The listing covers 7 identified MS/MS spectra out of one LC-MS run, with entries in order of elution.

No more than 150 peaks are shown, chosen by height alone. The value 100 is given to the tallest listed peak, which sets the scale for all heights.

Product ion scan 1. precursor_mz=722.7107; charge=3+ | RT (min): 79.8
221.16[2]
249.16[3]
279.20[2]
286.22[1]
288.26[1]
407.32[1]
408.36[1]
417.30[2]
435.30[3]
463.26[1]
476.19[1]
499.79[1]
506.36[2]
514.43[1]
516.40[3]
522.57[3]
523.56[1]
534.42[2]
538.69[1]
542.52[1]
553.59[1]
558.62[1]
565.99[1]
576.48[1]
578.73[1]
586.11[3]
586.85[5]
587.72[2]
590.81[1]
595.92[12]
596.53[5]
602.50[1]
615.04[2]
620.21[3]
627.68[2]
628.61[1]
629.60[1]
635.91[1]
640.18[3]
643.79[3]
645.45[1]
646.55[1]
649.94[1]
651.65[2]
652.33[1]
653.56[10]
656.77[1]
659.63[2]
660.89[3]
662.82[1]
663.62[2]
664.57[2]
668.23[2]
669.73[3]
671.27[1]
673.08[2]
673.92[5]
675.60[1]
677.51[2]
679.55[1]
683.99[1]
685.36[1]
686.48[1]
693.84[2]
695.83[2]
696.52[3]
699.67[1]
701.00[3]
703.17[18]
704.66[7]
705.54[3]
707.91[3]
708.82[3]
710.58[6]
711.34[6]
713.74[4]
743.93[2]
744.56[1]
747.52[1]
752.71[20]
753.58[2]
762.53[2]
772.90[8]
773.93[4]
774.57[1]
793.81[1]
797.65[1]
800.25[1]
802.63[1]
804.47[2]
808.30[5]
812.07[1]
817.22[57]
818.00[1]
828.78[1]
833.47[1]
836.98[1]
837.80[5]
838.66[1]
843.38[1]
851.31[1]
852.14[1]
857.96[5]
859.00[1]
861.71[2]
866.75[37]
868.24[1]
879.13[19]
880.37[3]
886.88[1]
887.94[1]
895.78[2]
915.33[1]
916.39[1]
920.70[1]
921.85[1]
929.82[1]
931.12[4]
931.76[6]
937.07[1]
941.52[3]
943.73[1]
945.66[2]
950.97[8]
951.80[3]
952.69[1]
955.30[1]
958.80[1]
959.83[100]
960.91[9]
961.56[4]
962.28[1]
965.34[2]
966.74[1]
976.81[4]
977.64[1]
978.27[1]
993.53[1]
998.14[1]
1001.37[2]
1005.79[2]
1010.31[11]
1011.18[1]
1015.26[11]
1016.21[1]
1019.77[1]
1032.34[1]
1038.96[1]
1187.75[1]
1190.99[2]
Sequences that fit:
1) FTGEVEVVDGGFRVNGKEVK | near certain
Bond coverage: 9 of 19 | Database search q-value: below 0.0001
Fragment matches: 249.16 [b2], 435.30 [b4], 534.42 [b5], 595.92 [y11(2+)], 653.56 [y12(2+)], 703.17 [y13(2+)], 752.71 [y14(2+)], 817.22 [y15(2+)], 866.75 [y16(2+)], 931.12 [y17(2+)], 950.97 [y18-17(2+) or y18-18(2+)], 959.83 [y18(2+)], 1010.31 [y19(2+)]

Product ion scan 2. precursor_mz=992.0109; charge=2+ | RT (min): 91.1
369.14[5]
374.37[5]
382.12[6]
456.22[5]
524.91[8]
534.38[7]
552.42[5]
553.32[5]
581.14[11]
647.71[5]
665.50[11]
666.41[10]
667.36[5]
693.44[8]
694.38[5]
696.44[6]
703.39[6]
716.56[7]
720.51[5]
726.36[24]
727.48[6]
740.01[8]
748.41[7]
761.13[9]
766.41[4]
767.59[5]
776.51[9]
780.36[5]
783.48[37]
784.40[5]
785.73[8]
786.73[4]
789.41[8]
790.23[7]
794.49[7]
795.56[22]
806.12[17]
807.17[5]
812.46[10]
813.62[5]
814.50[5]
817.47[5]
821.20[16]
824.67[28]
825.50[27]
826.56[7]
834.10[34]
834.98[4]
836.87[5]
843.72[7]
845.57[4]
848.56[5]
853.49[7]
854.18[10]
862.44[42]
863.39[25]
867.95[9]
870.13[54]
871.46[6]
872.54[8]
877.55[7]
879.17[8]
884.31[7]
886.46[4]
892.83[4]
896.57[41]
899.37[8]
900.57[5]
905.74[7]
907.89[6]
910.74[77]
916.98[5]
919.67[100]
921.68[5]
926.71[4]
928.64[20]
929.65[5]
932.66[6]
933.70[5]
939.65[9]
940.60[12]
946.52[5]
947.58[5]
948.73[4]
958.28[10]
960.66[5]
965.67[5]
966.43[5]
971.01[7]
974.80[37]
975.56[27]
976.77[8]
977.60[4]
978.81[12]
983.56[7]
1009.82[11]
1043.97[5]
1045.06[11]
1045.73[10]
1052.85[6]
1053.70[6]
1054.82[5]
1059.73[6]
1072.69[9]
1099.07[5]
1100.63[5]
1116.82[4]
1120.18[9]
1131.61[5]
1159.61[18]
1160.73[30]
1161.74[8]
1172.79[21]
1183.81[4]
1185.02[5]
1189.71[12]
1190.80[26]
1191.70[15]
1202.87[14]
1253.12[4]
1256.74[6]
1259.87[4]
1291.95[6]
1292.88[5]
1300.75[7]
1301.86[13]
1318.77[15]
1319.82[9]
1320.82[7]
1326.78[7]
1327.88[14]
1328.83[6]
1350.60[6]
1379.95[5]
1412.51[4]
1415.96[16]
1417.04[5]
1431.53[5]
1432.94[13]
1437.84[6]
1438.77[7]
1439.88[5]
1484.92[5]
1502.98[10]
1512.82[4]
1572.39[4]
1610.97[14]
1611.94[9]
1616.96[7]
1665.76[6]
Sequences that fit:
1) FIGPHLEHLDMFGDKVK | near certain
Bond coverage: 8 of 16 | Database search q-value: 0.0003
Fragment matches: 374.37 [y3], 534.38 [b5-18], 552.42 [b5], 665.50 [b6], 693.44 [y6], 694.38 [y6 M+1], 776.51 [b7-18], 794.49 [b7], 824.67 [y7], 939.65 [y8], 1159.61 [b10], 1189.71 [y10], 1300.75 [y11-18], 1318.77 [y11], 1319.82 [y11 M+1], 1437.84 [b12], 1438.77 [b12 M+1]

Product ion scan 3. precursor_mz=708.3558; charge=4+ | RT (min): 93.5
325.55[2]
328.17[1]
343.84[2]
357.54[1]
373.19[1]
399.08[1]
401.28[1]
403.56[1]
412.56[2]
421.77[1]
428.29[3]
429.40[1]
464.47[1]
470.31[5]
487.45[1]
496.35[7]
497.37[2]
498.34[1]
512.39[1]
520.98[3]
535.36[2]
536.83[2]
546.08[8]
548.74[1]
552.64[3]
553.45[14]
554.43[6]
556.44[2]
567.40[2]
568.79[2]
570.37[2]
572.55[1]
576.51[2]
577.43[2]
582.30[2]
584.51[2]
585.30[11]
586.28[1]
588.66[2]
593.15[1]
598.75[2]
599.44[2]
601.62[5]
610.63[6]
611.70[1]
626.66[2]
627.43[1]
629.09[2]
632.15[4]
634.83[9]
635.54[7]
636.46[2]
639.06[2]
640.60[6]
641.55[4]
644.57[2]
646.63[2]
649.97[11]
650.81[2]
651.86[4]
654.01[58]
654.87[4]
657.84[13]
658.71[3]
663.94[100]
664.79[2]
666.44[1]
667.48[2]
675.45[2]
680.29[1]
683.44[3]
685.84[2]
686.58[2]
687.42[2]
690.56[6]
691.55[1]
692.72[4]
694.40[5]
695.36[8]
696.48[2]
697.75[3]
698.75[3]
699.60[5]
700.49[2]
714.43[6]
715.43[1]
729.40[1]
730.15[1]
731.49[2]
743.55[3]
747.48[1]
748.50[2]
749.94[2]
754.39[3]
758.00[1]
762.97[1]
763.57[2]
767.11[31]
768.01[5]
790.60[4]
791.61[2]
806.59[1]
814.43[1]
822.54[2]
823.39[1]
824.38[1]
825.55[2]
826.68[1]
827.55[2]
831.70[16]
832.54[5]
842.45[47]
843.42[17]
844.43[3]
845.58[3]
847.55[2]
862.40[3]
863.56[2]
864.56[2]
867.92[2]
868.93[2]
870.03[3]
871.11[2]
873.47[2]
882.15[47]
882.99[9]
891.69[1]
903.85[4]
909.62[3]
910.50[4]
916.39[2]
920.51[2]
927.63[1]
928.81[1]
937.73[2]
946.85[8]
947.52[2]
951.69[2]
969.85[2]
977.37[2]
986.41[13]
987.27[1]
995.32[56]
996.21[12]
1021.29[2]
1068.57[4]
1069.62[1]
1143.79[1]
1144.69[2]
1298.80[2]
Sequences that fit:
1) AREIDEQPETELLSEYHSFKPVGR | near certain
Bond coverage: 10 of 23 | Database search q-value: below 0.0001
Fragment matches: 428.29 [y4], 546.08 [y9(2+)], 585.30 [b5], 586.28 [b5 M+1], 649.97 [b11(2+)], 654.01 [y11(2+)], 657.84 [y17-18(3+)], 663.94 [y17(3+)], 714.43 [b6], 715.43 [b6 M+1], 767.11 [y13(2+)], 790.60 [y7], 791.61 [y7 M+1], 831.70 [y14(2+)], 842.45 [b7], 843.42 [b7 M+1], 882.15 [y15(2+)], 986.41 [y17-18(2+) or y17-17(2+)], 995.32 [y17(2+)], 1068.57 [b9], 1069.62 [b9 M+1]

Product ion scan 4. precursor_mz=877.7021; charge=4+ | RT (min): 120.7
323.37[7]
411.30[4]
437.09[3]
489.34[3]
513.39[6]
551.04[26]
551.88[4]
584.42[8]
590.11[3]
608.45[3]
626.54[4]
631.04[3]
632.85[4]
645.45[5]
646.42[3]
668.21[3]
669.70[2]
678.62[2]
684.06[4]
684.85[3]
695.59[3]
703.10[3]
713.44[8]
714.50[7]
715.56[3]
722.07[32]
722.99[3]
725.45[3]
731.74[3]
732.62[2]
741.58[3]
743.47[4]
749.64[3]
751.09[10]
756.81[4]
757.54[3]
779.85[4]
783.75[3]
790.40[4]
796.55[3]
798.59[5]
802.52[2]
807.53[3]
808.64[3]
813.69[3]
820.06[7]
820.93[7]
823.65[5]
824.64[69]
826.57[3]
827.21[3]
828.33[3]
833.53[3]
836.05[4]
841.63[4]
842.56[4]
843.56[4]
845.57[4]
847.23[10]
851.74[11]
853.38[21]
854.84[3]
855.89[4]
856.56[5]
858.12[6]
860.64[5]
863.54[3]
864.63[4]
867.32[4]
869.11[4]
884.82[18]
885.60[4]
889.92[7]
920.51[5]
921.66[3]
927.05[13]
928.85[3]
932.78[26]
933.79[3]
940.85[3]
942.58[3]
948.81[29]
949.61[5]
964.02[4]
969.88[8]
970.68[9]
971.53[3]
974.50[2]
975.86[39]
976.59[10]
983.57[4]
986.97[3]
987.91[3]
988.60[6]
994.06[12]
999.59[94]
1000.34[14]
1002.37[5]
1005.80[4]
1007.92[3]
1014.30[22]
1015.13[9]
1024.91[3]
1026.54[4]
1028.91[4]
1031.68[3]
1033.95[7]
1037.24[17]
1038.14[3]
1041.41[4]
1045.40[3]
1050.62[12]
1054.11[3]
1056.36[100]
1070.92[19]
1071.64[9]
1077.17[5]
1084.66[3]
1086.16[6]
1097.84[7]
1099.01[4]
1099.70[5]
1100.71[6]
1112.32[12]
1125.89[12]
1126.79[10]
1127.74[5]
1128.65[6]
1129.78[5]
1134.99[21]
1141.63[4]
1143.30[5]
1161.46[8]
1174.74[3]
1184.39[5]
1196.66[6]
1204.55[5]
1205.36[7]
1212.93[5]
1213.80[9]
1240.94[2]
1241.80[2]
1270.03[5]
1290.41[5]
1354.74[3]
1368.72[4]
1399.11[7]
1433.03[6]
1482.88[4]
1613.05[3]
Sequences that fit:
1) VDKGLAEEQNGVQLMKPIDNLDNLLDRANER | near certain
Bond coverage: 17 of 30 | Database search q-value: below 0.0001
Fragment matches: 489.34 [y4], 513.39 [b5], 551.04 [y9(2+)], 584.42 [b6], 713.44 [b7], 722.07 [y12(2+)], 884.82 [y15(2+)], 932.78 [y24(3+)], 948.81 [y16(2+)], 970.68 [b9], 971.53 [b9 M+1], 975.86 [b18(2+) or y25(3+)], 999.59 [y26(3+)], 1014.30 [y17(2+)], 1037.24 [y27(3+)], 1056.36 [y28(3+)], 1070.92 [y18(2+)], 1084.66 [b10], 1100.71 [y9], 1112.32 [b30(3+)], 1134.99 [y19(2+)], 1141.63 [b11], 1368.72 [b13]

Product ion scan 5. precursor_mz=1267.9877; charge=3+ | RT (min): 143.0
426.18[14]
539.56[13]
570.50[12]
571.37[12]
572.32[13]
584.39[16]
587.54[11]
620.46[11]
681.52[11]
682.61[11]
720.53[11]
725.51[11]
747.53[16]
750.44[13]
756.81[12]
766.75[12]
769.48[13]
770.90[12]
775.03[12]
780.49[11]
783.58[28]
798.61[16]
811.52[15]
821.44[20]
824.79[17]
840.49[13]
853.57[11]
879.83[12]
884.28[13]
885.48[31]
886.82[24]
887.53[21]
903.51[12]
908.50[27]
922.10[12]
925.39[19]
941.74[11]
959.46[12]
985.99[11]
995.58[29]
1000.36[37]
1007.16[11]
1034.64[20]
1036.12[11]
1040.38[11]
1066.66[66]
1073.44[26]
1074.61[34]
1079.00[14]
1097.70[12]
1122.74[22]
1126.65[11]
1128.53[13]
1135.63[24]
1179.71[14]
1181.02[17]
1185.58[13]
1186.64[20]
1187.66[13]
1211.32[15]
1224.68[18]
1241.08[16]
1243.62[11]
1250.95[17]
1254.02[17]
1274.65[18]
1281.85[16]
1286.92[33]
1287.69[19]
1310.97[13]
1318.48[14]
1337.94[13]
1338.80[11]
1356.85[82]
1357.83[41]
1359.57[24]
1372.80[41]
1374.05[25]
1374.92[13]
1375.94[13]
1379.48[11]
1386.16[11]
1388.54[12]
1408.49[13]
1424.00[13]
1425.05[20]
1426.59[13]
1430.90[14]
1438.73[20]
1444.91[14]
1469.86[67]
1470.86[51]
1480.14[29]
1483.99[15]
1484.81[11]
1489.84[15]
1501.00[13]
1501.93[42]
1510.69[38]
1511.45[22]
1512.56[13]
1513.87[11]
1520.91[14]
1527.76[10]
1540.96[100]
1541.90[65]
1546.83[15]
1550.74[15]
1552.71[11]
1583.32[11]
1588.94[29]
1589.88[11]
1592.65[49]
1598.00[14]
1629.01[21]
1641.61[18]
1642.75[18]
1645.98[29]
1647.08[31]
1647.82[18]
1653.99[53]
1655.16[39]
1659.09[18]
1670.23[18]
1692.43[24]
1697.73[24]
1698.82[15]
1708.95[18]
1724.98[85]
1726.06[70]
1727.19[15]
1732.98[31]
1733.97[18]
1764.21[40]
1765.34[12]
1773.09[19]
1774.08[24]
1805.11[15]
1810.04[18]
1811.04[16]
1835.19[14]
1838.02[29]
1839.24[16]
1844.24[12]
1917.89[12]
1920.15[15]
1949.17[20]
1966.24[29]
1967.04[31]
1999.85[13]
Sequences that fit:
1) KGAYTVYGSEETPEFLLLASGSEVSLAVEAAKDLEK | very likely
Bond coverage: 12 of 35 | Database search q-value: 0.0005
Fragment matches: 620.46 [b6], 783.58 [b7], 840.49 [b8], 903.51 [y8], 1000.36 [b18(2+)], 1185.58 [b11], 1372.80 [y13], 1501.93 [y14], 1510.69 [y29(2+)], 1588.94 [y15], 1589.88 [y15 M+1], 1645.98 [y16], 1647.08 [y16 M+1], 1732.98 [y17], 1733.97 [y17 M+1], 1764.21 [b34(2+)]

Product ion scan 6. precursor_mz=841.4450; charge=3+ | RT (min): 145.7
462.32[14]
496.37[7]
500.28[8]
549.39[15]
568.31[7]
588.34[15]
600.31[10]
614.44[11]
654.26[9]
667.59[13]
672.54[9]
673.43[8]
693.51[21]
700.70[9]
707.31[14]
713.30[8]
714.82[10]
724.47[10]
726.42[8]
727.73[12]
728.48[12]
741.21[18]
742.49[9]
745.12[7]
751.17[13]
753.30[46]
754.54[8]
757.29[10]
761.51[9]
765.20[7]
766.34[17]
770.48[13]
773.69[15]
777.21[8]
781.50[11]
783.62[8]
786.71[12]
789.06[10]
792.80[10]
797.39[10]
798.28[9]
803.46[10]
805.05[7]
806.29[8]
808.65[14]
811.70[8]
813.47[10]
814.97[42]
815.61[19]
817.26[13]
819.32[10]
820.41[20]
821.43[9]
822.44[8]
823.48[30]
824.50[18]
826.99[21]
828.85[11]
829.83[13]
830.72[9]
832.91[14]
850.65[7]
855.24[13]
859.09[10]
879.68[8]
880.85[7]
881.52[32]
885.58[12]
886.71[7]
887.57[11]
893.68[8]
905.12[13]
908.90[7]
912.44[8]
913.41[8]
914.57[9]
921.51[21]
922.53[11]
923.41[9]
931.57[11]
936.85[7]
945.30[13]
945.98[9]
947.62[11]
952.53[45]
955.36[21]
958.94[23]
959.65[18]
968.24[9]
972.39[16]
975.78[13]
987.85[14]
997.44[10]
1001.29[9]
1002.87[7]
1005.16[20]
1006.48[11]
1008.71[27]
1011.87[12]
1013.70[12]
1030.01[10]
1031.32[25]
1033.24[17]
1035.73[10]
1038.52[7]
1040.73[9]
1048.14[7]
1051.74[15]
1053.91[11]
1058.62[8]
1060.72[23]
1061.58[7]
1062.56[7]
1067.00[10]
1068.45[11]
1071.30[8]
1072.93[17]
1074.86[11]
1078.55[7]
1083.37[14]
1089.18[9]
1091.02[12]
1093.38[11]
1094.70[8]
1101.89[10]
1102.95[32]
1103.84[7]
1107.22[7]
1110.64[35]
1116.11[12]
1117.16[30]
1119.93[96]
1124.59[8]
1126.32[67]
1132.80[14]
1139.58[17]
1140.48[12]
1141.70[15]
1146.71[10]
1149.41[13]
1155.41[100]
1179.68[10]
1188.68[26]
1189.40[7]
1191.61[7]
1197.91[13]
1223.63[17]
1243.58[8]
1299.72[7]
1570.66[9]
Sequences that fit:
1) NVAPLELALSSGATFVAQGFSSDIK | near certain
Bond coverage: 15 of 24 | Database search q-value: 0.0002
Fragment matches: 462.32 [y4], 549.39 [y5], 753.30 [y7], 777.21 [b16-18(2+)], 808.65 [b8], 881.52 [y8], 885.58 [b18(2+)], 921.51 [b9], 922.53 [b9 M+1], 952.53 [y9], 987.85 [b20(2+)], 1008.71 [b10], 1031.32 [b21(2+)], 1051.74 [y10], 1071.30 [y21(2+)], 1074.86 [b22(2+)], 1078.55 [b11-17], 1110.64 [y22-18(2+)], 1119.93 [y22(2+)], 1155.41 [y23(2+)], 1188.68 [b24(2+)], 1223.63 [b13], 1299.72 [y12]

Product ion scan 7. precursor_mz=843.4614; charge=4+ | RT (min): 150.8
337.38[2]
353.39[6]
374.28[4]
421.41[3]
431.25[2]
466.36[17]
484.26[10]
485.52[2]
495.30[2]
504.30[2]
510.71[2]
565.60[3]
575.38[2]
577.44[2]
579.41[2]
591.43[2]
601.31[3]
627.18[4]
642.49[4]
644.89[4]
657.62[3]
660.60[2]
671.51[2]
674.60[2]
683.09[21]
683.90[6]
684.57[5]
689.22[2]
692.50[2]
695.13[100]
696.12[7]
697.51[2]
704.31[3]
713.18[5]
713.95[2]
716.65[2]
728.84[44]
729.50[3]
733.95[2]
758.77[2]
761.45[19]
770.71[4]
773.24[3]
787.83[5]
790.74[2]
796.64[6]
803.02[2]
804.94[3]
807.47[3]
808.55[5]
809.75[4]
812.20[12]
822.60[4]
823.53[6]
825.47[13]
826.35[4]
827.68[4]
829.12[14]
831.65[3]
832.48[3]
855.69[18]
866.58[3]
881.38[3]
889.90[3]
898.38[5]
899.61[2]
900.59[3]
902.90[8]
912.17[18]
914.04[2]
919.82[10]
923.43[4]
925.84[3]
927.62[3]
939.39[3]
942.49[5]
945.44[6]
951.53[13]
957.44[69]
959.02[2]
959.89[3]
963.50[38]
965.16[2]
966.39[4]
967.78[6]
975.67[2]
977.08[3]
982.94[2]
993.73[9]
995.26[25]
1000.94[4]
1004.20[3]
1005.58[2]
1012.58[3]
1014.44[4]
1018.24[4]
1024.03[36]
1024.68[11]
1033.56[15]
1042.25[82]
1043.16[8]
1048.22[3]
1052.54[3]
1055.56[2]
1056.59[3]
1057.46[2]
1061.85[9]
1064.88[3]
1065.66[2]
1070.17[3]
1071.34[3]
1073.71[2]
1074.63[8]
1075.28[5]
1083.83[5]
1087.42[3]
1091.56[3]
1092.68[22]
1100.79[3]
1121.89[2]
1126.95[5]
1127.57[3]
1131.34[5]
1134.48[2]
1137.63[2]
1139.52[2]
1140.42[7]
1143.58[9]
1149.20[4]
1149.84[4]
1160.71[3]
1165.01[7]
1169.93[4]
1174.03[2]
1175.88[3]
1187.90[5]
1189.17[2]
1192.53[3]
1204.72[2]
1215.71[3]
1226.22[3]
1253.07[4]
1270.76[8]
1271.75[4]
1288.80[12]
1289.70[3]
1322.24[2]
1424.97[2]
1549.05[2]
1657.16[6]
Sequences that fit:
1) GLLSIIDNTFLTPYLSTPLAEGADIVLHSATK | very likely
Bond coverage: 10 of 31 | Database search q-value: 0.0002
Fragment matches: 466.36 [b5-18], 484.26 [b5], 695.13 [y20(3+)], 728.84 [y21(3+)], 761.45 [y15(2+)], 812.20 [y16(2+)], 855.69 [y17(2+)], 902.90 [y18-18(2+)], 912.17 [y18(2+)], 919.82 [y26-18(3+) or y26-17(3+)], 927.62 [b9], 957.44 [y27-18(3+)], 963.50 [y27(3+)], 993.73 [y19(2+)], 995.26 [y28-18(3+) or y28-17(3+)], 1024.03 [y29-18(3+)], 1042.25 [y20(2+)], 1074.63 [b10], 1092.68 [y21(2+)], 1270.76 [b12-18], 1288.80 [b12], 1289.70 [b12 M+1]

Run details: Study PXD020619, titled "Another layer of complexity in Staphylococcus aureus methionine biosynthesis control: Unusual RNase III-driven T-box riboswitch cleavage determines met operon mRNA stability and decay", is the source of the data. Source species: Staphylococcus aureus subsp. aureus str. Newman. Protein cleavage by trypsin. The data were collected using CID fragmentation. Low-resolution MS/MS; allow 0.5 m/z on fragment masses.